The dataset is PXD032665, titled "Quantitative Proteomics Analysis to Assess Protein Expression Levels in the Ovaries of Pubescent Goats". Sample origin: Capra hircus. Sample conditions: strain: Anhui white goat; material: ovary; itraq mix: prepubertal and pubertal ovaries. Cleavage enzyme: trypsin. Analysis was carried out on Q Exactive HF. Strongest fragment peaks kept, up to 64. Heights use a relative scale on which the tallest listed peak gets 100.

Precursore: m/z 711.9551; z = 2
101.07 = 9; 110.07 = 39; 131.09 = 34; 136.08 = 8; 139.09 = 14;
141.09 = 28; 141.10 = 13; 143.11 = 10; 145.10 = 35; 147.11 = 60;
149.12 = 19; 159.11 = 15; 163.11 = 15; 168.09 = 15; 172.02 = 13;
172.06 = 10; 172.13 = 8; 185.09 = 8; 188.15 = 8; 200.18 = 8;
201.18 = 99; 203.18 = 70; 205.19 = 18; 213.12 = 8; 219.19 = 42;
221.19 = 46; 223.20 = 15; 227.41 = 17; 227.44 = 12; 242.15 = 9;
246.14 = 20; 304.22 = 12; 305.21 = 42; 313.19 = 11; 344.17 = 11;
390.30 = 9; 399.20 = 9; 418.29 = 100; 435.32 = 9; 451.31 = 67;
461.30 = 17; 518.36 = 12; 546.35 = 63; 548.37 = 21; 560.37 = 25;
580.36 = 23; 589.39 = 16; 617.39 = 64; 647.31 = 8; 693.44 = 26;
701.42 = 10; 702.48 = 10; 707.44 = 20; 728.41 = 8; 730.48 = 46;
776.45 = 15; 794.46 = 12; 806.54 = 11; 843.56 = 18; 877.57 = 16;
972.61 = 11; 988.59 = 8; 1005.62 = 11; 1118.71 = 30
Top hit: [iTRAQ8plex]-LQALLEK[iTRAQ8plex] (confidence 90%); alternatively [iTRAQ8plex]-IQAILEK[iTRAQ8plex] (confidence 10%)
Leucine and isoleucine cannot be told apart here.
Calculated monoisotopic mass: 1421.9067 Da
Matched intensity: 35%
Stretches of unproven order: none
Peak annotations for the first candidate: {"418.29": "b1", "451.31": "y1", "617.39": "b3", "546.35": "b2", "730.48": "b4", "693.44": "y3", "580.36": "y2", "843.56": "b5", "877.57": "y5", "589.39": "a3", "518.36": "a2", "806.54": "y4", "972.61": "b6", "1005.62": "y6", "702.48": "a4", "101.07": "imm. Q", "390.30": "a1", "988.59": "y6-17"}